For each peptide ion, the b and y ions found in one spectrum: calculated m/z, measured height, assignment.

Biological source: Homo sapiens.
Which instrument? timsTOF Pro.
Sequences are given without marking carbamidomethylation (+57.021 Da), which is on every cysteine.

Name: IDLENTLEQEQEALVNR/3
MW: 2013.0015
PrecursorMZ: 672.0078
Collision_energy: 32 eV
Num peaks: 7
388.230 100 y3+
501.314 76 y4+
686.336 94 b6+
701.394 36 y6+
829.453 86 y7+
958.495 48 y8+
1086.554 37 y9+

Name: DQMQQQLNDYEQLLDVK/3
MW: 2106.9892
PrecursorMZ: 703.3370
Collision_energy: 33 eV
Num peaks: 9
375.133 33 b3+
474.292 100 y4+
503.192 51 b4+
587.376 56 y5+
631.250 55 b5+
759.309 27 b6+
844.477 53 y7+
872.393 41 b7+
1007.541 30 y8+

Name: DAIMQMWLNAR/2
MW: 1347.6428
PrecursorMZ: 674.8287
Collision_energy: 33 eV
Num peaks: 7
360.199 29 y3+
473.283 83 y4+
559.254 100 b5+
659.362 18 y5+
790.403 28 y6+
918.461 49 y7+
1049.502 41 y8+

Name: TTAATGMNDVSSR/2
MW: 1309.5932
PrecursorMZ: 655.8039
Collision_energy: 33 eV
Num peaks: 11
274.140 58 b3+
345.177 59 b4+
349.183 75 y3+
448.251 60 y4+
677.321 69 y6+
808.362 100 y7+
863.356 82 b9+
865.383 74 y8+
966.431 27 y9+
1037.468 51 y10+
1108.505 62 y11+